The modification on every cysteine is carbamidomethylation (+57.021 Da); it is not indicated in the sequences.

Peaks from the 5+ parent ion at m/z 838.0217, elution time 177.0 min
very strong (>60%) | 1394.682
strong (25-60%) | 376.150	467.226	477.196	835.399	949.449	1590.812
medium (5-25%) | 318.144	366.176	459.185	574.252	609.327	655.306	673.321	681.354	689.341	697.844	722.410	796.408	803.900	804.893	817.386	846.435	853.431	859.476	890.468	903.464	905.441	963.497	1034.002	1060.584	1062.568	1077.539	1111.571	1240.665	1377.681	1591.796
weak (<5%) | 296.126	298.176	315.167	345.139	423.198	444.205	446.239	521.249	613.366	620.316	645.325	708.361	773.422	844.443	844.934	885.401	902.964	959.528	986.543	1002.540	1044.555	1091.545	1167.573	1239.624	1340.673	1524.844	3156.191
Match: VEHTPDGVKWLDTQVVLAMPYDTPVPGYKNNTVNTMR (prob. 90%)
PTMs: none
Calculated mass: 4185.0663 Da
Error: +1.4 ppm
Intensity explained: 70%
From protein: Glycogen phosphorylase, brain form (PYGB, P11216)
Residues: 207-243
Protein's organism: Homo sapiens
Precursor neutral mass: 4185.072 Da
Stretches of unproven order: V1-H3, P5-V8, W10-D12, L17-M19, P20-D22, P24-V25, P26-Y28, N30-T32, N34-R37
Peak labels:
298.176  internal TPV
315.167  internal NTV
318.144  internal PGY
345.139  internal DTQ
366.176  b3
376.150  internal PYD
446.239  internal PGYK
467.226  b4
477.196  internal PYDT
521.249  y4
574.252  internal PYDTP
620.316  y5
673.321  internal PYDTPV
689.341  b12 2+
697.844  y12 2+
803.900  b14 2+
817.386  b8-H2O
835.399  b8
846.435  y15 2+
853.431  b15 2+
902.964  b16 2+
903.464  y24 3+
949.449  y8
963.497  b9
1034.002  y18 2+
1077.539  y9
1239.624  b22-NH3 2+
1377.681  b12
1394.682  y12
1590.812  y14

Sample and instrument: The sample was sourced from Homo sapiens. Experimental condition: material: colon mucosa biopsy; clinical group: rheumatoid arthritis, gastrointestinal healthy; method: label-free LC-MS/MS, Q Exactive Plus, positive DDA. Cleaved with trypsin. The experiment used HCD for fragmentation.